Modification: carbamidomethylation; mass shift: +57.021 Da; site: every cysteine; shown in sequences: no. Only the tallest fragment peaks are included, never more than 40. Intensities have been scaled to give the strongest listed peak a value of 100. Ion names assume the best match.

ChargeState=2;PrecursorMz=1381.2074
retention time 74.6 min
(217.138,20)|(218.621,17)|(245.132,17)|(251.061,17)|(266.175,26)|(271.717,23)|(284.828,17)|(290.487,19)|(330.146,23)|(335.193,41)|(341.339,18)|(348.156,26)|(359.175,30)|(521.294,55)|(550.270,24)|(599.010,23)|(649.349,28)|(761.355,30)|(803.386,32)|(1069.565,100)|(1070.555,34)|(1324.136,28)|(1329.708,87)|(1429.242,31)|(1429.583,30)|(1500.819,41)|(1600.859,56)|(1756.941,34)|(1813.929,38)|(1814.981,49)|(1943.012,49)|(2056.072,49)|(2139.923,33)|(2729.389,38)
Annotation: y3 +TSK = 335.193 | y5 +SV = 521.294 | y6 +Q = 649.349 | y10 = 1069.565 | y12 +FI = 1329.708 | y15 +TGI = 1600.859 | y17 +GV = 1756.941 | y19 +EG = 1943.012 | y20 +L = 2056.072 | b2 +ML = 245.132 | b3 +N = 359.175 | a2 = 217.138 | internal-PSY-H2O = 330.146 | internal-PSY = 348.156
Best candidate: MLNPSYLEGGVTGIFIGSYLQSVTSK
Estimated probability: 90%
Also possible: none close
Modified residues: none
Error: -1.5 ppm
Matched intensity: 52%
Source protein: Translocase of outer membrane 40 kDa subunit (FUG_LOCUS421448, A0A2H3HET7)
Residues: 163-188
Observed mass: 2760.400 Da

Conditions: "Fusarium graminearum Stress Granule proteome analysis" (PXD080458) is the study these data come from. The sample analysed here came from Fusarium graminearum. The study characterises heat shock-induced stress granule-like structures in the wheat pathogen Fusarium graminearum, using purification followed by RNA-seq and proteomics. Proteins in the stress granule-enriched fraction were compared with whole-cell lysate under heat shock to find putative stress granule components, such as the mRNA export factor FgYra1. Sample conditions: extract: stress granule-enriched fraction. Digestion was done with trypsin. MS used: Q Exactive.